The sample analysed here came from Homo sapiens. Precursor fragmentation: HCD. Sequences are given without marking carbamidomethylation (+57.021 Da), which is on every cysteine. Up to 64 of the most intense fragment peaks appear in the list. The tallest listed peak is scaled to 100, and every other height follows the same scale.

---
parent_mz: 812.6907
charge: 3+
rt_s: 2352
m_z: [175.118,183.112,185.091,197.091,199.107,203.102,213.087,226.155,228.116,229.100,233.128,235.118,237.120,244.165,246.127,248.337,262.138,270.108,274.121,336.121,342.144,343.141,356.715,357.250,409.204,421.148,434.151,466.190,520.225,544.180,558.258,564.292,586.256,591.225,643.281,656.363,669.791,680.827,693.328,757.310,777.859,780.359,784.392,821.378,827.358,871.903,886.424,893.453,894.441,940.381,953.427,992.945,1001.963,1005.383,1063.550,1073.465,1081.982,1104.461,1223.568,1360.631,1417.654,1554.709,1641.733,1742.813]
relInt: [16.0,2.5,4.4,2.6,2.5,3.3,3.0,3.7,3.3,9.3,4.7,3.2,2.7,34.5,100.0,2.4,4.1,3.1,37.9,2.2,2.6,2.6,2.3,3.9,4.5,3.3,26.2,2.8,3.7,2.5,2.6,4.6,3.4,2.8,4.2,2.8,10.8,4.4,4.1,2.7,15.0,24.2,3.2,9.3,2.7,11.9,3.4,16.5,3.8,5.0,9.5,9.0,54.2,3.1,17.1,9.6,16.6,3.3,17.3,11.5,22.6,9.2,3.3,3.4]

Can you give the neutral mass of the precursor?
Multiplying (m/z − 1.00728) by 3 gives a neutral mass of 2435.050 Da.

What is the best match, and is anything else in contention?
CLCPYTSHGHCGLLSENGAFR
Probability: 99%
Other possibilities: n/a

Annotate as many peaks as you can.
175.118 [y1+], 246.127 [a2+], 274.121 [b2+], 434.151 [b3+], 564.292 [y5+], 586.256 [int PYTSH], 643.281 [int PYTSHG], 680.827 [y12++], 693.328 [y6+], 777.859 [y14++], 780.359 [y7+], 821.378 [y15++], 871.903 [y16++], 893.453 [y8+], 953.427 [y17++], 992.945 [y18-H2O++], 1001.963 [y18++], 1063.550 [y10+], 1073.465 [y19-NH3++], 1081.982 [y19++], 1223.568 [y11+], 1360.631 [y12+], 1417.654 [y13+], 1554.709 [y14+], 1641.733 [y15+], 1742.813 [y16+]

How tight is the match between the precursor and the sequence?
The calculated m/z equals 812.6929; accordingly, the error equals -2.7 ppm.